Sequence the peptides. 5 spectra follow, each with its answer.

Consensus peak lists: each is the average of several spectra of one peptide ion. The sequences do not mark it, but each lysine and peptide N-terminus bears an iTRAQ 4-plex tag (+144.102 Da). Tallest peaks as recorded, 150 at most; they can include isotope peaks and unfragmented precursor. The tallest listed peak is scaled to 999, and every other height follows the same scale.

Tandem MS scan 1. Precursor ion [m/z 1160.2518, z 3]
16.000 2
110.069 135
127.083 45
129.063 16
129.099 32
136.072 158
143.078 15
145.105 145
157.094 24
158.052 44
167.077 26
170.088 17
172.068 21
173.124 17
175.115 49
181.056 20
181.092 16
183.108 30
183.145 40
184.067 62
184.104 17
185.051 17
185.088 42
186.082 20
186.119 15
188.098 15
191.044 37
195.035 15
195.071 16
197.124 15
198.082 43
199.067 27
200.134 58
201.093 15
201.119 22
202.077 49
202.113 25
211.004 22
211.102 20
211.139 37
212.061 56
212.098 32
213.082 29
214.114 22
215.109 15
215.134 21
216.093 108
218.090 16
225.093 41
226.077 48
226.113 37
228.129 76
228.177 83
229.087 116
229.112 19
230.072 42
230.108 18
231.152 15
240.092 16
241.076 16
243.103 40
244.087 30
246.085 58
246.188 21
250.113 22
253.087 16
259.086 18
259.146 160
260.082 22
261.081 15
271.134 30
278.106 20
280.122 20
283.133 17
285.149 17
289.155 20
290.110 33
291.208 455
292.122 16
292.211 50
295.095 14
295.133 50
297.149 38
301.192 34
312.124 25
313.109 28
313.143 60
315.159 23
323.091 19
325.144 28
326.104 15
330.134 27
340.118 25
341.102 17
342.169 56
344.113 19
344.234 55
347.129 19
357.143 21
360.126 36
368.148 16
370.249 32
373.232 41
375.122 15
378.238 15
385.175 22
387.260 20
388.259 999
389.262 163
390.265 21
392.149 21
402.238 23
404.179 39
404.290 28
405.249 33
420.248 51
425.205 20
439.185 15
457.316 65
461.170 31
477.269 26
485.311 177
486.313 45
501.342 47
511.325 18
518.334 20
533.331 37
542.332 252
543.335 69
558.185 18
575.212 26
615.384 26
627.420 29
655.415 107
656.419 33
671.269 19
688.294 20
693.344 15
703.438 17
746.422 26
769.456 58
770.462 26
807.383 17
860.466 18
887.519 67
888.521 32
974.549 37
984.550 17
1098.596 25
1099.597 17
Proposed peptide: NLIGINTNNMNNYQNNINSINTNMNIPK [probable, 90%]
Elemental formula: C140[13C]6H240N44[15N]2O48S2; Monoisotopic mass: 3477.7337 Da; Explained intensity: 65%; Order taken from the database: T7-N8, M10-T22
Interpreted peaks: 388.259 y2, 291.208 y1, 542.332 b4, 485.311 b3, 389.262 y2 isotope, 259.146 b1, 136.072 imm(Y), 145.105 tag ion, 229.087 internal NN, 216.093 internal NT, 655.415 b5, 228.129 internal IN, 543.335 b4 isotope, 457.316 a3, 184.067 internal NS-18, 769.456 b6, 246.085 internal NM, 200.134 internal IN-28, 342.169 internal NNI, 344.234 a2, 292.211 y1 isotope, 202.077 internal NS, 501.342 y3, 486.313 b3 isotope, 198.082 internal NT-18, 183.145 internal IP-28, 243.103 internal QN, 297.149 internal INS-18, 211.139 internal IP, 360.126 internal NNM, 656.419 b5 isotope, 370.249 y2-18, 461.170 internal TNNM, 183.108 internal SI-18, 627.420 a5, 330.134 internal NTN, 770.462 b6 isotope, 746.422 y5, 615.384 y4, 1098.596 b9, 312.124 internal NTN-18, 315.159 internal INS, 250.113 internal NY-28, 201.119 internal SI, 390.265 y2 2nd isotope, 357.143 internal QNN, 392.149 internal NNY, 278.106 internal NY, 347.129 internal TNM, 860.466 y6, 1099.597 b9 isotope, 173.124 internal SI-28, 285.149 internal GIN, 984.550 b8, 218.090 internal NM-28, 292.122 internal YQ, 231.152 a1, 186.119 y2-17^2, 188.098 internal NT-28, 201.093 internal NN-28, 215.109 internal QN-28

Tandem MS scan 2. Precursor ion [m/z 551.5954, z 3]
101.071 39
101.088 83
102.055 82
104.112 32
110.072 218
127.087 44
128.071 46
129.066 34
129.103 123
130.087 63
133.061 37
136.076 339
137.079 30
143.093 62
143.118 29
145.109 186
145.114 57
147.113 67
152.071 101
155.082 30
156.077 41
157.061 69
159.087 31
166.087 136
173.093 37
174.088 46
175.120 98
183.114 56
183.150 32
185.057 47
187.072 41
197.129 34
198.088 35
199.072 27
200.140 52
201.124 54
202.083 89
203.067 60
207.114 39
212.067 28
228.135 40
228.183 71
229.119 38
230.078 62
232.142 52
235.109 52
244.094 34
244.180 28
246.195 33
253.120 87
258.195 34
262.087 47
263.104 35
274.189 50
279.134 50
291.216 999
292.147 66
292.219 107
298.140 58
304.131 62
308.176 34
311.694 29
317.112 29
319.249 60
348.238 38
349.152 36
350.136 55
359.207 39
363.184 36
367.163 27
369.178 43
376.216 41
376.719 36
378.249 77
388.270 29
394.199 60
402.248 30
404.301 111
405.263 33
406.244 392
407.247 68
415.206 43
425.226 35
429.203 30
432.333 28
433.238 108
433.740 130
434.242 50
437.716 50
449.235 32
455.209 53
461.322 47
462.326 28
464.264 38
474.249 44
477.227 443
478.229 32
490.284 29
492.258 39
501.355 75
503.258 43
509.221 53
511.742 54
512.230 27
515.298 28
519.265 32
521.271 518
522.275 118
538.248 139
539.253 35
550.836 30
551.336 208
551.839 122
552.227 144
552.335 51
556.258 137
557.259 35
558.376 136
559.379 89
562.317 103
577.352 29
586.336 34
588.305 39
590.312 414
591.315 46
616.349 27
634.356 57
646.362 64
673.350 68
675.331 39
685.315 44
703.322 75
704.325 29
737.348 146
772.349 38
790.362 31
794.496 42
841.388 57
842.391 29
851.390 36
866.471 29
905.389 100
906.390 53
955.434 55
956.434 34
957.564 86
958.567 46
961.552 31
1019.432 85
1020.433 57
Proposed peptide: M(ox)YTFSDNIDDK [secure, 99%]
Elemental formula: C66[13C]6H109N15[15N]2O25S; Monoisotopic mass: 1651.7643 Da; Explained intensity: 37%; Order taken from the database: none
Interpreted peaks: 291.216 y1, 521.271 y3, 406.244 y2, 136.076 imm(Y), 145.109 tag ion, 538.248 b3-18, 556.258 b3, 522.275 y3 isotope, 292.219 y1 isotope, 905.389 b6, 1019.432 b7, 703.322 b4, 407.247 y2 isotope, 292.147 b1, 841.388 b6-64, 634.356 y4, 1020.433 b7 isotope, 350.136 internal FSD, 955.434 b7-64, 455.209 b2, 906.390 b6 isotope, 274.189 y1-17, 685.315 b4-18, 503.258 y3-18, 492.258 b3-64, 675.331 a4, 772.349 b5-18, 539.253 b3-18 isotope, 557.259 b3 isotope, 956.434 b7-64 isotope, 790.362 b5, 137.079 imm(Y) isotope, 842.391 b6-64 isotope, 704.325 b4 isotope, 317.112 internal SDN, 616.349 y4-18

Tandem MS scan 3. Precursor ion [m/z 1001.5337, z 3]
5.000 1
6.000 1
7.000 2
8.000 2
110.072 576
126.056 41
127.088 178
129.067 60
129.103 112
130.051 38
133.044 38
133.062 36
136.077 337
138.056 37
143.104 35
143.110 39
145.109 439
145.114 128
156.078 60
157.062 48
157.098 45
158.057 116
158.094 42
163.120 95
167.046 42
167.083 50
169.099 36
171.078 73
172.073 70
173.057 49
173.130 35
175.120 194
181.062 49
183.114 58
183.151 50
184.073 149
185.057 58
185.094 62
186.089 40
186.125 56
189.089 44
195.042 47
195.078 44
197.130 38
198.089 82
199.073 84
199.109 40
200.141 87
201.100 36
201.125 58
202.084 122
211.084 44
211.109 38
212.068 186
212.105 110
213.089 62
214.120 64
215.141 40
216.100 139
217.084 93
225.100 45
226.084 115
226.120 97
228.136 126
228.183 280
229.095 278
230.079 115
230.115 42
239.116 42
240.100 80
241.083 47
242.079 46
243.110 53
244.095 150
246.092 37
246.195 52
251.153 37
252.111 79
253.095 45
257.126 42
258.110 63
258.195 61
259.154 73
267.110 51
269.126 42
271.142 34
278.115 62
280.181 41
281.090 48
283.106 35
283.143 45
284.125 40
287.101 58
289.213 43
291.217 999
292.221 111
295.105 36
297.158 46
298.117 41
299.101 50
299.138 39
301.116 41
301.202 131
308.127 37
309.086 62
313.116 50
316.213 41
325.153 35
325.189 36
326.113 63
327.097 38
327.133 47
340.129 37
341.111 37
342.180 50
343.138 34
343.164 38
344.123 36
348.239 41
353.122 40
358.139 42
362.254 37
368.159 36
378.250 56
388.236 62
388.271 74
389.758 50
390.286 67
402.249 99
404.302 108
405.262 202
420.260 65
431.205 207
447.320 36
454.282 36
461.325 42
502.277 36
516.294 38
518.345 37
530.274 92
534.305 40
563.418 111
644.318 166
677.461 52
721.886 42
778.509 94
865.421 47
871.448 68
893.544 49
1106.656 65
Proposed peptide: NGDVNLNGNTNNEGLLINVDTNKK [probable, 90%]
Elemental formula: C117[13C]9H212N37[15N]3O44; Monoisotopic mass: 3001.5794 Da; Explained intensity: 24%; Order taken from the database: G2-D3, L6-N7, G8-I17, N18-V19
Interpreted peaks: 291.217 y1, 145.109 tag ion, 431.205 b3, 644.318 b5, 563.418 y2, 292.221 y1 isotope, 778.509 y4, 530.274 b4, 259.154 b1, 871.448 b7, 1106.656 y7, 677.461 y3, 342.180 internal NLN, 389.758 y4^2, 893.544 y5, 358.139 internal NNE, 301.116 internal NEG, 340.129 internal NNE-18, 502.277 a4, 283.106 internal NEG-18

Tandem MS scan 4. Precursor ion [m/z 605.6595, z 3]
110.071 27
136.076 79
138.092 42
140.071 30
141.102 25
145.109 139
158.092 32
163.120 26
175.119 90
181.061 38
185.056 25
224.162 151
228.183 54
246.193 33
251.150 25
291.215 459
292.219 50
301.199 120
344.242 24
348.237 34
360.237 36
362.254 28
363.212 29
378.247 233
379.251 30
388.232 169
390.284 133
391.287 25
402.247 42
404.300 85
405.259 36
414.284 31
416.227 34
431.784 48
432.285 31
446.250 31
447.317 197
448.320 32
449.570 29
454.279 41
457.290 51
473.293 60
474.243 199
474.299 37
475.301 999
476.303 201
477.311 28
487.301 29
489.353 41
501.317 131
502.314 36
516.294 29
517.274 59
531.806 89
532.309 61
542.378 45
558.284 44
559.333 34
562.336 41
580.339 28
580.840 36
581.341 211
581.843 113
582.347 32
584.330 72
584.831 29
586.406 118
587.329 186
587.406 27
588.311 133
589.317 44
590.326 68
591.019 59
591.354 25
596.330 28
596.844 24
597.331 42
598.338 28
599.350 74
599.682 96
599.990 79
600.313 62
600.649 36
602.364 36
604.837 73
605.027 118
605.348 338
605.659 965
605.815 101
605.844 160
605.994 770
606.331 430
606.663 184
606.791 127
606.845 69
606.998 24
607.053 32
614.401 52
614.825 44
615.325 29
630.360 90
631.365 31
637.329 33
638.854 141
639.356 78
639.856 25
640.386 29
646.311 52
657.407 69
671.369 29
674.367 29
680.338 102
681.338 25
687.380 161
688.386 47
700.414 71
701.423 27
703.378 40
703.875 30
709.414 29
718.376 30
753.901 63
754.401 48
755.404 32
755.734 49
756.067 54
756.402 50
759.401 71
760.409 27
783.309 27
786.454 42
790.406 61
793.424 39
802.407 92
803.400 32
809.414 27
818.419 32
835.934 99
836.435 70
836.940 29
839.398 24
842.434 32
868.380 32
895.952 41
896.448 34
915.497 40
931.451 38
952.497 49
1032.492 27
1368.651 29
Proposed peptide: SNQIIYNEFDKR [secure, 99%]
Elemental formula: C75[13C]6H127N21[15N]2O24; Monoisotopic mass: 1813.9566 Da; Explained intensity: 31%; Order taken from the database: S1-Q3, N7-E8, F9-D10
Interpreted peaks: 605.659 p^3, 605.994 p^3 isotope, 606.331 p^3 2nd isotope, 474.243 b3, 447.317 y2, 587.329 b4, 606.663 p^3 3rd isotope, 224.162 y2^2, 145.109 tag ion, 175.119 y1, 599.990 p-17^3, 136.076 imm(Y), 700.414 b5, 952.497 y6, 558.284 y7^2, 614.825 y8^2, 559.333 a4, 448.320 y2 isotope, 158.092 y1-17, 446.250 a3, 709.414 y4, 1368.651 b10, 671.369 y9^2, 615.325 y8^2 isotope, 701.423 b5 isotope

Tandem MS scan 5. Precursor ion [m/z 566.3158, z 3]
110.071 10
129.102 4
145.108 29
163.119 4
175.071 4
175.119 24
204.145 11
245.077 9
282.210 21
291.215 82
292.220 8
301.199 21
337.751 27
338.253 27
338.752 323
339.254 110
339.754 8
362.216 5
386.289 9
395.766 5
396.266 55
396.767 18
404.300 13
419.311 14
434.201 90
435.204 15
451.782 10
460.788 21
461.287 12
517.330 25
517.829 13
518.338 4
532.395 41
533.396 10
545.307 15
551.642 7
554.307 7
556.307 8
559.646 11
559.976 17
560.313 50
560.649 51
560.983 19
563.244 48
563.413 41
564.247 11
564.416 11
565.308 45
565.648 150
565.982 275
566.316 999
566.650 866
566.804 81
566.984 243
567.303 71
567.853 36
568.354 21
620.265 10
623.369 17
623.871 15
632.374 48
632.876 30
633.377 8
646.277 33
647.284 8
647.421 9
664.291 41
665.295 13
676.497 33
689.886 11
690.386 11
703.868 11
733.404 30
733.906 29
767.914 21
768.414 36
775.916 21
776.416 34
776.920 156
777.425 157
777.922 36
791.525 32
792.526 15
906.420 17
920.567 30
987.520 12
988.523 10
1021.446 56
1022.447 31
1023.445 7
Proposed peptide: SSDETLEDIKK [secure, 99%]
Elemental formula: C64[13C]9H125N16[15N]3O26; Monoisotopic mass: 1695.9256 Da; Explained intensity: 72%; Order taken from the database: none
Interpreted peaks: 566.316 p^3, 566.650 p^3 isotope, 338.752 y3^2, 566.984 p^3 2nd isotope, 339.254 y3^2 isotope, 434.201 b3, 291.215 y1, 1021.446 b8, 396.266 y4^2, 560.649 p-18^3 isotope, 560.313 p-18^3, 563.244 b4, 632.374 y8^2, 664.291 b5, 563.413 y2, 646.277 b5-18, 676.497 y3, 791.525 y4, 1022.447 b8 isotope, 920.567 y5, 632.876 y8^2 isotope, 733.404 y10^2, 145.108 tag ion, 733.906 y10^2 isotope, 517.330 y6^2, 282.210 y2^2, 460.788 y5^2, 560.983 p-18^3 2nd isotope, 396.767 y4^2 isotope, 623.369 y8-18^2, 906.420 b7, 623.871 y8-18^2 isotope, 435.204 b3 isotope, 792.526 y4 isotope, 665.295 b5 isotope, 517.829 y6^2 isotope, 461.287 y5^2 isotope, 703.868 b10^2, 690.386 y9^2 isotope, 564.416 y2 isotope, 204.145 a1, 689.886 y9^2, 564.247 b4 isotope, 451.782 y5-18^2, 245.077 internal DE, 386.289 internal IK, 633.377 y8^2 2nd isotope, 292.220 y1 isotope, 339.754 y3^2 2nd isotope, 647.284 b5-18 isotope, 1023.445 b8 2nd isotope, 518.338 y6^2 2nd isotope

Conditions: Source organism: Plasmodium falciparum. Fragmentation | HCD.